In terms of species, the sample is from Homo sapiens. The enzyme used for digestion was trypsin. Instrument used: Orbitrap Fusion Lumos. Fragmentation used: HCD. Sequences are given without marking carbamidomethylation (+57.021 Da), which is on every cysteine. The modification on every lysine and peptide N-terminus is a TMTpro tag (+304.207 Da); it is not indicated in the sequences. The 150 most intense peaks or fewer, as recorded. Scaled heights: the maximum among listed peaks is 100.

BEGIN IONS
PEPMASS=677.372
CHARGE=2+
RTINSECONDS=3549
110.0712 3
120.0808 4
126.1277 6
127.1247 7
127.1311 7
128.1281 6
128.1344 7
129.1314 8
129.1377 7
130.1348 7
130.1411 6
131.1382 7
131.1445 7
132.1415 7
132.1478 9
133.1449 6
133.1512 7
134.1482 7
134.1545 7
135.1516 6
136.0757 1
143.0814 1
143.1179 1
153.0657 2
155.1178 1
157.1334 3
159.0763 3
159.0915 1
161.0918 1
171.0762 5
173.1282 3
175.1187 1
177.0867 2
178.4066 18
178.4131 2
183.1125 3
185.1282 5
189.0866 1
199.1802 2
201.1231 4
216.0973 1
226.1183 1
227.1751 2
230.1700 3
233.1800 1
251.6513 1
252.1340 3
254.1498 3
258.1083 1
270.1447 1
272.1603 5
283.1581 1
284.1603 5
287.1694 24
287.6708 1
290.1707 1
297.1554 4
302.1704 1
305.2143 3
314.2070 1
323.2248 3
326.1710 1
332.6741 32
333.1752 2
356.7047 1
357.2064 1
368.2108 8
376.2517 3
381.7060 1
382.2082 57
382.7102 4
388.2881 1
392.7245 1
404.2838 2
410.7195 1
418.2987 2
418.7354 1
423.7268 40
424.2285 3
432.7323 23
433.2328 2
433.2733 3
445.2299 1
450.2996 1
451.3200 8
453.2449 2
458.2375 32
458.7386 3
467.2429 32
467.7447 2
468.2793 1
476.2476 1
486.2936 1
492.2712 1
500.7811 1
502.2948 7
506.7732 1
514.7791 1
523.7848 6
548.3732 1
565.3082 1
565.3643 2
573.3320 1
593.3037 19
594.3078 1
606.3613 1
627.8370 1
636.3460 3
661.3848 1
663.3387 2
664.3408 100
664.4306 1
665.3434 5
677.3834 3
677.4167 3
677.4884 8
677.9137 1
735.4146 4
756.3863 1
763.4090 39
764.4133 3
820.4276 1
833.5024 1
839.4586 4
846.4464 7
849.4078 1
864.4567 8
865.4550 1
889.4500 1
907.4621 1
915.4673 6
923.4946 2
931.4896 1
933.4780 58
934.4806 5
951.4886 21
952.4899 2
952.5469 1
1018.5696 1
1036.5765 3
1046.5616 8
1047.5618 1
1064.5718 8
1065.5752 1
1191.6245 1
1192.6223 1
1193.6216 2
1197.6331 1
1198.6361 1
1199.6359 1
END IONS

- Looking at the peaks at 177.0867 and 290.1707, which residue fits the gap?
  Gap 113.0840: leucine or isoleucine (L/I), residue mass 113.0841.

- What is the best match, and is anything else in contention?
  * AGCAVTSLLAS	0.99

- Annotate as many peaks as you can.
  - reporter, 126.1277
- reporter, 127.1247
- reporter, 127.1311
- reporter, 128.1281
- reporter, 128.1344
- reporter, 129.1314
- reporter, 129.1377
- reporter, 130.1348
- reporter, 130.1411
- reporter, 131.1382
- reporter, 131.1445
- reporter, 132.1415
- reporter, 132.1478
- reporter, 133.1449
- reporter, 133.1512
- reporter, 134.1482
- reporter, 134.1545
- reporter, 135.1516
- LA-28 internal, 157.1334
- y2-18, 159.0763
- TS-28 internal, 161.0918
- TS-18 internal, 171.0762
- VT-28 internal, 173.1282
- y2, 177.0867
- VT-18 internal, 183.1125
- LA internal, 185.1282
- TS internal, 189.0866
- LL-28 internal, 199.1802
- VT internal, 201.1231
- LL internal, 227.1751
- y3-18, 272.1603
- TSL-18 internal, 284.1603
- y3, 290.1707
- TSL internal, 302.1704
- whole tag, 305.2143
- SLL internal, 314.2070
- b1, 376.2517
- b2, 433.2733
- a3, 565.3082
- b3, 593.3037
- b3 M+1, 594.3078
- a4, 636.3460
- b4, 664.3408
- b4 M+1, 665.3434
- a5, 735.4146
- b5, 763.4090
- b5 M+1, 764.4133
- b6-18, 846.4464
- b6, 864.4567
- b6 M+1, 865.4550
- a7, 923.4946
- b7-18, 933.4780
- b7-18 M+1, 934.4806
- b7, 951.4886
- b7 M+1, 952.4899
- a8, 1036.5765
- b8-18, 1046.5616
- b8-18 M+1, 1047.5618
- b8, 1064.5718
- b8 M+1, 1065.5752

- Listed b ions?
  b1, b2, b3, b4, b5, b6, b7 and b8.

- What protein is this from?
  Protein diaphanous homolog 1 (DIAPH1, O60610), residues 1225 to 1235.

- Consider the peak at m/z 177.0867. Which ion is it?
  What appears at m/z 177.0867 is y2, namely the last 2 residues (AS), charge 1+.

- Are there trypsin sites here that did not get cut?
  There are none.